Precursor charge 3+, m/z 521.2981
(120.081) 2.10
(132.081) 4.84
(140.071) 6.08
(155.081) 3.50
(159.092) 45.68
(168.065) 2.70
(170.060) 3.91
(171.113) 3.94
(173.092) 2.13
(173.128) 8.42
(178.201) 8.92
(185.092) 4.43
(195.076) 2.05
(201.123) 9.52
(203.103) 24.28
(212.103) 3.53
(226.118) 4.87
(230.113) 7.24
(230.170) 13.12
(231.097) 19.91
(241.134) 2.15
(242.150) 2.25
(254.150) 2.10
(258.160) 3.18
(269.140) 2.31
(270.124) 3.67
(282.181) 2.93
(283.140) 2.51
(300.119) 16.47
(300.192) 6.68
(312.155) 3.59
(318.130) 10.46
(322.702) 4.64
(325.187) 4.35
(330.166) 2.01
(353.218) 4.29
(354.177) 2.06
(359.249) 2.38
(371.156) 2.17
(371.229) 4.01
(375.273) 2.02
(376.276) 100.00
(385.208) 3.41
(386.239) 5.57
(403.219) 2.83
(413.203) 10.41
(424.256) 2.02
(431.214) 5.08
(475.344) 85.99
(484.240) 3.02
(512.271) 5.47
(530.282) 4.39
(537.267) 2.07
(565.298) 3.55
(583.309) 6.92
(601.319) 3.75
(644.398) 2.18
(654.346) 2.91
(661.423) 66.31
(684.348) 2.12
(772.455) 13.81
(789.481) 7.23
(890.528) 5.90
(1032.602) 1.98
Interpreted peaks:
y1	376.28
y2	475.34
y3	661.42
y4	789.48
y5	890.53
y7	1032.60
b2	231.10
b3	318.13
b4	431.21
b5	530.28
b6	601.32
y1-17	359.25
y3-17	644.40
y3-17^2	322.70
y4-17	772.46
b3-18	300.12
b4-18	413.20
b5-18	512.27
b6-18	583.31
b7-18	654.35
a2	203.10
a4	403.22
internal AT-18	155.08
internal VA	171.11
internal AT	173.09
internal SI-28	173.13
internal SI	201.12
internal TQ-18	212.10
internal TQ	230.11
internal VAA	242.15
internal SIV-18	282.18
internal SIV	300.19
internal ESI-18	312.16
internal ESI	330.17
internal SIVA	371.23
imm. W	159.09
whole tag	230.17
Peptide: TESIVAATQWVK[+229.1629]
Confidence in the match: very high, 99%
Mods: a TMT 6/10/11-plex tag on K12
Chemical formula: C68[13C]4H117N16[15N]O21
Explained intensity: 85%
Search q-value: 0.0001
Measured neutral mass: 1560.872 Da
Stretches of unproven order: T1-E2

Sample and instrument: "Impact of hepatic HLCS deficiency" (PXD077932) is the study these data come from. Sample species: Mus musculus. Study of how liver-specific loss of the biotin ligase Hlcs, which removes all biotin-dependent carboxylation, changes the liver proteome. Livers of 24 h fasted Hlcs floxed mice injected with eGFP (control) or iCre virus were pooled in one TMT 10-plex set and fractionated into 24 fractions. Experimental condition: run type: fraction series; material: liver; genotype: Hlcs floxed; time: 24 h fasted; tmt mix: eGFP-injected control and iCre-injected Hlcs liver knockout; fraction: 1. The proteins had been digested by trypsin. The instrument in this experiment was Orbitrap Fusion Lumos; ions were fragmented by HCD.